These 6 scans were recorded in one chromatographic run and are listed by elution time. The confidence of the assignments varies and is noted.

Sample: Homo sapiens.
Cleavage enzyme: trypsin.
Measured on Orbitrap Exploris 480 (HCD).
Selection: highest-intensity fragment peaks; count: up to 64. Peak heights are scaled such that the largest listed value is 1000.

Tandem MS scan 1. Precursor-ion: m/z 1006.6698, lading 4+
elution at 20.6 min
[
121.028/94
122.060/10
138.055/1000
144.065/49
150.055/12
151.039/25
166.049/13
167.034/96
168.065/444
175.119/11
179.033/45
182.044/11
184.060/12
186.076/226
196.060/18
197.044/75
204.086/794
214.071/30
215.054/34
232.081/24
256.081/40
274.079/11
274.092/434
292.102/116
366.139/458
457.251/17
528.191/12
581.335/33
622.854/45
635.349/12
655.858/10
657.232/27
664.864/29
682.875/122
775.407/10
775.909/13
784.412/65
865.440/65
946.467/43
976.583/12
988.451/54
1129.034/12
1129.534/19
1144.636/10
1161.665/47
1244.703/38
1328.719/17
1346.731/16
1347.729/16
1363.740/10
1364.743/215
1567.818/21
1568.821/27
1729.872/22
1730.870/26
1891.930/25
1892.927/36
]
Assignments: none
Peptide call: none found

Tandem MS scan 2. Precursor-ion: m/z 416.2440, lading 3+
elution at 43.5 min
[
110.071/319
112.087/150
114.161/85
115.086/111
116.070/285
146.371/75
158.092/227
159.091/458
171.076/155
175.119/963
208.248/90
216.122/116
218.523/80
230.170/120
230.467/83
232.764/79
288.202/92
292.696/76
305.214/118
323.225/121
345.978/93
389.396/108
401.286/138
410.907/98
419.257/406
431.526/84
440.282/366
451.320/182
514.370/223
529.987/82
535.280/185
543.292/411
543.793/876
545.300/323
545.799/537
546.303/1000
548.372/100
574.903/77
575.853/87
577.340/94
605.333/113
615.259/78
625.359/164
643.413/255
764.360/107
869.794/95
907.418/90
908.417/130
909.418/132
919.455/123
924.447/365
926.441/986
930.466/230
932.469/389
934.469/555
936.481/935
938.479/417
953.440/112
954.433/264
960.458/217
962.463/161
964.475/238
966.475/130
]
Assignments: none
Peptide call: no confident match

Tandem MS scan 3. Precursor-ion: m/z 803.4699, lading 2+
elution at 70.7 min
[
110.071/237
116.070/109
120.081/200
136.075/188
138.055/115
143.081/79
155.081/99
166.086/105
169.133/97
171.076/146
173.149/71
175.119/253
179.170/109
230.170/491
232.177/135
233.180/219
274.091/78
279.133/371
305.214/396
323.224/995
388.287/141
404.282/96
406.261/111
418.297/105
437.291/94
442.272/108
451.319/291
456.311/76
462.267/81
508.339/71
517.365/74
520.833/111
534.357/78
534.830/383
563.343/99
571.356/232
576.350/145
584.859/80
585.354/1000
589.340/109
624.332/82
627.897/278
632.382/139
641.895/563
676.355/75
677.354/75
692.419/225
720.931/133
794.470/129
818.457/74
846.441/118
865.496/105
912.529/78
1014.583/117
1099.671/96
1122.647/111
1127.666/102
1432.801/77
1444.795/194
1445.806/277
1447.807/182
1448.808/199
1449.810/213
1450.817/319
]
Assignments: none
Peptide call: unassigned

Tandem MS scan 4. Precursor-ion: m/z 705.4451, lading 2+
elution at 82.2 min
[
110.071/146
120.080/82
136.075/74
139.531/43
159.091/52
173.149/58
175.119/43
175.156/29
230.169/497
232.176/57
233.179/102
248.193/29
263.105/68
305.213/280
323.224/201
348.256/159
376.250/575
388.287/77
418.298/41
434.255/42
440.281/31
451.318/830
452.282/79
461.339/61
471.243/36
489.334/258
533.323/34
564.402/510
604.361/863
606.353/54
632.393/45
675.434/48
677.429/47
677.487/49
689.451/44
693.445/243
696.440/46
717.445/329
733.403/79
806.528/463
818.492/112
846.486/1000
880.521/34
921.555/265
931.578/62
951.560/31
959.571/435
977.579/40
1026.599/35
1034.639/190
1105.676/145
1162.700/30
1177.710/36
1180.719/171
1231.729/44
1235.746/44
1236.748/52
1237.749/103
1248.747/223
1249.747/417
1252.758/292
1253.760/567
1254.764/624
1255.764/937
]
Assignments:
451.318 y1 +K[+304.2071]
564.402 y2 +I
693.445 y3 +E
806.528 y4 +L
921.555 y5 +D
1034.639 y6 +I
376.250 b1 +[+304.2071]-A
489.334 b2 +I
604.361 b3 +D
717.445 b4 +L
846.486 b5 +E
959.571 b6 +I
675.434 y3-H2O
348.256 a1
461.339 a2
689.451 a4
818.492 a5
931.578 a6
696.440 precursor-H2O++
471.243 int IDLE
305.213 tag ion
Peptide call: [+304.2071]-AIDLEIK[+304.2071] (85%)

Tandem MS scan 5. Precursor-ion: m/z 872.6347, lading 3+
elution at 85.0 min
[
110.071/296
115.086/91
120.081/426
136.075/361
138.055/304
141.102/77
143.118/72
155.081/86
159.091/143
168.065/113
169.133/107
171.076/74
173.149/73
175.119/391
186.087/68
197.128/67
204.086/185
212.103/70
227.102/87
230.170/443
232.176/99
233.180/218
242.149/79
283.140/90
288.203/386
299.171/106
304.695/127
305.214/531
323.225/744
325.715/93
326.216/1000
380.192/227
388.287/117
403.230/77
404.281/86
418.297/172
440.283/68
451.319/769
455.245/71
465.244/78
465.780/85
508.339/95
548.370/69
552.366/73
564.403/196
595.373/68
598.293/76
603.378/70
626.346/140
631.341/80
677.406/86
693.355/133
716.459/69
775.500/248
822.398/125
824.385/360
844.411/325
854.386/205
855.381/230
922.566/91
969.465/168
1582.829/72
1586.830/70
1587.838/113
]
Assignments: none
Peptide call: no peptide assigned

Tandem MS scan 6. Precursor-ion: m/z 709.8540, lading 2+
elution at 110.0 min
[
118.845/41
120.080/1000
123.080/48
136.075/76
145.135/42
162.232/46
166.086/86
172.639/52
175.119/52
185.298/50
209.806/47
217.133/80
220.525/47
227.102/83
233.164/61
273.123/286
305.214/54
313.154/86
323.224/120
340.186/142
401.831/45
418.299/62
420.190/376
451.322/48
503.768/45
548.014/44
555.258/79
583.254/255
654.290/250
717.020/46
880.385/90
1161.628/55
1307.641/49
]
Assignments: none
Peptide call: no reliable match